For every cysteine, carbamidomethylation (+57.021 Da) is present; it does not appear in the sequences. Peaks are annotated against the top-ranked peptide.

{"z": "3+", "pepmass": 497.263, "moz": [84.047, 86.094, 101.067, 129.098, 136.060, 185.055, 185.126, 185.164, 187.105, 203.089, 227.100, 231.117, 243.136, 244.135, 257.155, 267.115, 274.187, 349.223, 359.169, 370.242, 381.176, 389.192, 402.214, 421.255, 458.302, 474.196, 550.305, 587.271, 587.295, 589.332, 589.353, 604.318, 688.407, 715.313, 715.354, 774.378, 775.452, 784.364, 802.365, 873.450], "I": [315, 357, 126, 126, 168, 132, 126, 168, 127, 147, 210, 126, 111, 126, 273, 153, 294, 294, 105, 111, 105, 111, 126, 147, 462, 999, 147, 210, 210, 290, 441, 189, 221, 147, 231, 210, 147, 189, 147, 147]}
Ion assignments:
* 274.187 = y2 +VR
* 458.302 = y4 +AL
* 589.353 = y5 +M
* 688.407 = y6 +V
* 775.452 = y7 +S
* 359.169 = b3 +SRD
* 474.196 = b4 +D
* 587.271 = b5 +L
* 802.365 = b7 +QS
* 370.242 = y3-NH3
* 784.364 = b7-H2O
* 231.117 = VM internal
* 86.094 = L/I immonium
Assignment: SRDDLQSVMALVR
How sure: 0.99
Close rivals: none
Modifications: none
Formula: C61H108N20O21S
Calculated monoisotopic mass: 1488.7719 Da
Intensity explained: 45%
Bond coverage: 8 of 12
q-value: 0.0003
Protein: Nucleotide-binding protein KPN78578_03700 (KPN78578_03700, A6T5G0)
Observed mass: 1488.767 Da

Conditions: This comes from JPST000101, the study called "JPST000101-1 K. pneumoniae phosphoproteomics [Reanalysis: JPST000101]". Sample source (organism): Klebsiella pneumoniae. Sample conditions: extract: phosphopeptide enrichment. Digestion enzyme: trypsin. Mass spectrometer used: TripleTOF 5600.